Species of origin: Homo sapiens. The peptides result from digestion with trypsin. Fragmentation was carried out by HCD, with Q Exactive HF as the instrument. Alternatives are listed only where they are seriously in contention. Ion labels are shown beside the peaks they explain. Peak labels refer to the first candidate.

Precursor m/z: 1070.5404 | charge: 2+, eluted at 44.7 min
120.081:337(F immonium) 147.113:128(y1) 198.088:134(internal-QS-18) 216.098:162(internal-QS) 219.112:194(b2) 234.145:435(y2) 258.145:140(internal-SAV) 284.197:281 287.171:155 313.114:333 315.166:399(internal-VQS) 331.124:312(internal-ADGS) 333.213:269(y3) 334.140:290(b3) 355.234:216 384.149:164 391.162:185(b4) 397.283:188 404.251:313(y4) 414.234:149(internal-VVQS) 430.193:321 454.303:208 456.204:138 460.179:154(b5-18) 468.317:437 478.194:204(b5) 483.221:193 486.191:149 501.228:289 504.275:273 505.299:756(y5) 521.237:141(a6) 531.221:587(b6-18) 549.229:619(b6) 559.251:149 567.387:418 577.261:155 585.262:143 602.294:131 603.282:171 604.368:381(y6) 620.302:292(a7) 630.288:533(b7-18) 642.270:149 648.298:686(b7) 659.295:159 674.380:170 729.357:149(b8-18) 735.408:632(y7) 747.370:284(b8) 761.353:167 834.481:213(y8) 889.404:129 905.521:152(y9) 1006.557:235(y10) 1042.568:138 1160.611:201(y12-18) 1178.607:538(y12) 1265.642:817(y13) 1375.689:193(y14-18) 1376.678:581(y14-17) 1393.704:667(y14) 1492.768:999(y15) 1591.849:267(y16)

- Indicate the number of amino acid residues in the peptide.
  Residue count: 22.

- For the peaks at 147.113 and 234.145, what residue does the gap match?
  The spacing of 87.032 matches serine (S), whose residue mass is 87.032.

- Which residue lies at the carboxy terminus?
  K (lysine).

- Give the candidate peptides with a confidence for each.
  FADGSAVVQSGDTAVMVTAVSK (99%)